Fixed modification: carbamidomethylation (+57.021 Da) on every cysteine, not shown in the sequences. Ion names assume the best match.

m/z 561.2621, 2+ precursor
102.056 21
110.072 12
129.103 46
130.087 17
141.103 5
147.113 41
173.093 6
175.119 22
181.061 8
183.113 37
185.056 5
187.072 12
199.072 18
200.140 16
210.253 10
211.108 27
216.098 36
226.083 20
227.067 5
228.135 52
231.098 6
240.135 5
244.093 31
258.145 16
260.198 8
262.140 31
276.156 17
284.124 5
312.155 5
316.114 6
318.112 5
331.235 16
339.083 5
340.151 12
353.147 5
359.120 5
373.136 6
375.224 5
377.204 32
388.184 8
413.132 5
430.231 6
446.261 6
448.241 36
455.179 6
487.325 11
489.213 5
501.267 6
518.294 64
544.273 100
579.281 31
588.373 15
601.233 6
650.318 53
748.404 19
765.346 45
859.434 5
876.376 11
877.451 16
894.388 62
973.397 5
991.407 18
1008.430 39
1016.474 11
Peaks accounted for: 147.113: y(1) | 276.156: y(2) | 377.204: y(3) | 448.241: y(4) | 579.281: y(5) | 650.318: y(6) | 765.346: y(7) | 894.388: y(8) | 1008.430: y(9) | 228.135: b(2) | 129.103: y(1)-18 | 130.087: y(1)-17 | 258.145: y(2)-18 | 430.231: y(4)-18 | 876.376: y(8)-18 | 991.407: y(9)-17 | 211.108: b(2)-17 | 340.151: b(3)-17 | 455.179: b(4)-17 | 200.140: a(2) | 173.093: int(AT) | 187.072: int(DA) | 216.098: int(NE-28) | 226.083: int(NE-18) | 231.098: int(TE) | 244.093: int(NE) | 316.114: int(EDA) | 318.112: int(DAM) | 359.120: int(NED) | 102.056: Imm-E
Plausible peptides:
- LNEDAMATEK - very strong
Calculated monoisotopic mass: 1120.5070 Da; Share of listed intensity explained: 59%; Cleavages seen: 9 of 9; Termini: one end was not made by the enzyme

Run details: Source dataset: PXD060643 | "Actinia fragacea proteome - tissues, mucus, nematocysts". Organism of origin: Actinia fragacea. Conditions of this sample: extract: SDT buffer protein extract, trypsin digest. Protein cleavage by trypsin. Instrument = Q Exactive HF; fragmentation = HCD.